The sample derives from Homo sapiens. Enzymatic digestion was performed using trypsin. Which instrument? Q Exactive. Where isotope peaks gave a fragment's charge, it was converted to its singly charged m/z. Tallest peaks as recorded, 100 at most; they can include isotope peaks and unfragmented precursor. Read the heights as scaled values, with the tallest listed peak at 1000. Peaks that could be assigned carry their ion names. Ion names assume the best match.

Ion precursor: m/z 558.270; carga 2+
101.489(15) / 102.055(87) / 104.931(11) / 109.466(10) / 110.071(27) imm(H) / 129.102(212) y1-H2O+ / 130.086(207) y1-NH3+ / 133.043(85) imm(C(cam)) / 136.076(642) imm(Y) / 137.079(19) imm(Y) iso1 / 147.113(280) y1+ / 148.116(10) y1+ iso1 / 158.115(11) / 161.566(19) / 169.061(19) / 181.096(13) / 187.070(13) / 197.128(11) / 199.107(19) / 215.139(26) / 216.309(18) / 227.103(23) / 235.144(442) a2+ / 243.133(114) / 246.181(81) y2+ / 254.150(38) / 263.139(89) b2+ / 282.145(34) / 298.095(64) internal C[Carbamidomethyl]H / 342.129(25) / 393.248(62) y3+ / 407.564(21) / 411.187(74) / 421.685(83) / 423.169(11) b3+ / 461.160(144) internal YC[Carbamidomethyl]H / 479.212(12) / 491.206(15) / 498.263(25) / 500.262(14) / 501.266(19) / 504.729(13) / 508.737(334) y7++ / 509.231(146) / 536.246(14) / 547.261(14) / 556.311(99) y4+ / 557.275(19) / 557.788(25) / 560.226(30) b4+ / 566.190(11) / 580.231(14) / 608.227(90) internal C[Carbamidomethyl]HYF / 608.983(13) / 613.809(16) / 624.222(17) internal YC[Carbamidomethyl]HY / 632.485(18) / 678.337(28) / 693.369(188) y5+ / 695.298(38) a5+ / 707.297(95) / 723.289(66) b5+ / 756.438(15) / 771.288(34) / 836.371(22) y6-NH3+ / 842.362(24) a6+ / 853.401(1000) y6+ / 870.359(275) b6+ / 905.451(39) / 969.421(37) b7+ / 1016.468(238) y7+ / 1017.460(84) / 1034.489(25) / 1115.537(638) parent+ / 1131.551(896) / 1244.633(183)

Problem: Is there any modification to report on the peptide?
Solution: Yes; carbamidomethylation on C3.

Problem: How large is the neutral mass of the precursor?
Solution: 1114.525 Da, the result of (m/z minus 1.00728) times 2.

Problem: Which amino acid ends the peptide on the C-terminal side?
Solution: Lysine, written K.

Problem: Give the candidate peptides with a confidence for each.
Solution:
1) VYC[Carbamidomethyl]HYFVK [almost certain, 99%]

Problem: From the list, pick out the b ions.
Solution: b2, b3, b4, b5, b6 and b7.

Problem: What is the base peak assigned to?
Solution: m/z 853.401 is due to y6+, that is, the last 6 residues (CHYFVK), charge 1+.

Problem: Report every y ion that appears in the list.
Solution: y1, y2, y3, y4, y5, y6 and y7.